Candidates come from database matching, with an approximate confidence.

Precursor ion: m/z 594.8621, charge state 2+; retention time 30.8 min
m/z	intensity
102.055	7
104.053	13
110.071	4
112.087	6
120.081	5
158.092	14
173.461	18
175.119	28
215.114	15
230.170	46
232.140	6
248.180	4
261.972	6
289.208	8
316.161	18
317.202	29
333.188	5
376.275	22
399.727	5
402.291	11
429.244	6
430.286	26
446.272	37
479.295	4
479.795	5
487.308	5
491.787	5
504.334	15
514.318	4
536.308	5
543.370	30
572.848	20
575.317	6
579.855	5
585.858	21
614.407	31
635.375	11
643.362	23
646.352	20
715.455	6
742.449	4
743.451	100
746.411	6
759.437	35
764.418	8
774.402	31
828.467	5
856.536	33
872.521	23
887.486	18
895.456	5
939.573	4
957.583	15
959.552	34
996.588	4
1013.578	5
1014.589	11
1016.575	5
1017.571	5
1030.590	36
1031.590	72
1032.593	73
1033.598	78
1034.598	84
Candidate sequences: {"[TMT6plex]-SILAELTGR": "99%"}
Modified residues: a TMT 6/10/11-plex tag on the N-terminus
Calculated monoisotopic mass: 1187.7077 Da
Explained intensity: 47%
From protein: Pyruvate dehydrogenase E1 component subunit alpha, testis-specific form, mitochondrial (PDHA2, P29803)
Protein's organism: Homo sapiens
Residues whose order the peaks leave open: none
Ion assignments: 743.451 -> b5; 230.170 -> cleaved tag; 446.272 -> y4; 759.437 -> y7; 856.536 -> b6; 614.407 -> b4; 543.370 -> b3; 317.202 -> b1; 175.119 -> y1; 430.286 -> b2; 872.521 -> y8; 585.858 -> parent-H2O 2+; 646.352 -> y6; 316.161 -> y3-NH3; 957.583 -> b7; 215.114 -> y2-NH3; 158.092 -> y1-NH3; 402.291 -> a2; 289.208 -> a1; 102.055 -> E immonium; 429.244 -> y4-NH3; 112.087 -> R-NH3 immonium; 715.455 -> a5; 575.317 -> y5; 232.140 -> y2; 333.188 -> y3; 996.588 -> b8-H2O; 939.573 -> b7-H2O

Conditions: Taxonomy: Homo sapiens. Sperm proteins digested with trypsin; label-free LC-MS/MS proteomics and analysis of lysine modifications (trimethyl, butyryl, propionyl, malonyl). Sample conditions: material: sperm from semen; clinical group: normal. Enzyme: trypsin. Tandem mass spectra were obtained on Orbitrap Fusion by means of HCD fragmentation.